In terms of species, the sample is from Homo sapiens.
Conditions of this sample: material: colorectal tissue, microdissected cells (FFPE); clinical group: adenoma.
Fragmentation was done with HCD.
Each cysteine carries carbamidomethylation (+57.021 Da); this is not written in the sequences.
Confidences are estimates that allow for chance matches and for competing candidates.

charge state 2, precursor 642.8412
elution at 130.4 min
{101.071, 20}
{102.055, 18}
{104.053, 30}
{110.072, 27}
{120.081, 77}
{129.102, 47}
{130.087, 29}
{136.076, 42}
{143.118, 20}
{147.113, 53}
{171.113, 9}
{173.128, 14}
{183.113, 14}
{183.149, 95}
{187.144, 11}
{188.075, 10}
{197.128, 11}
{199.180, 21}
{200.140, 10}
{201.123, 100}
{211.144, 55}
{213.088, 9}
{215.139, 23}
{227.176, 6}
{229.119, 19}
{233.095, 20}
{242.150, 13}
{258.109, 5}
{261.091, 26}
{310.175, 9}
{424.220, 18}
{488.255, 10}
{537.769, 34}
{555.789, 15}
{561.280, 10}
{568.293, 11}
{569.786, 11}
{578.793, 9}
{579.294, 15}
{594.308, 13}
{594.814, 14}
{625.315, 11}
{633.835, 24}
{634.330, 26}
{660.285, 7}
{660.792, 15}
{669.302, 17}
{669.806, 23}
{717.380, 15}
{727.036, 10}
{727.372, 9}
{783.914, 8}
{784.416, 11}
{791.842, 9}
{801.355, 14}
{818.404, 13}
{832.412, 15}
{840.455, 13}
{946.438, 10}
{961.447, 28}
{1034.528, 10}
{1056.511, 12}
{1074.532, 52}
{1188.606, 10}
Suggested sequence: PIIEDRHGGYK
Reliability: near certain
Mods: none
Mass error: +4.4 ppm
Explained intensity: 51%
Bonds covered: 9 of 10
Protein: Creatine kinase B-type (CKB, P12277)
Organism: Homo sapiens
Ion assignments: 102.055 -> imm. E, 110.072 -> imm. H, 129.102 -> y1-18, 130.087 -> y1-17, 136.076 -> imm. Y, 147.113 -> y1, 183.149 -> a2, 199.180 -> II-28 internal, 211.144 -> b2, 227.176 -> II internal, 310.175 -> y2, 424.220 -> y4, 488.255 -> b9(2+), 537.769 -> y9(2+), 561.280 -> y5, 568.293 -> b5, 569.786 -> b10(2+), 594.308 -> y10(2+), 594.814 -> y10(2+) isotope, 633.835 -> parent-18(2+), 634.330 -> parent-17(2+), 717.380 -> y6, 832.412 -> y7, 961.447 -> y8, 1056.511 -> y9-18, 1074.532 -> y9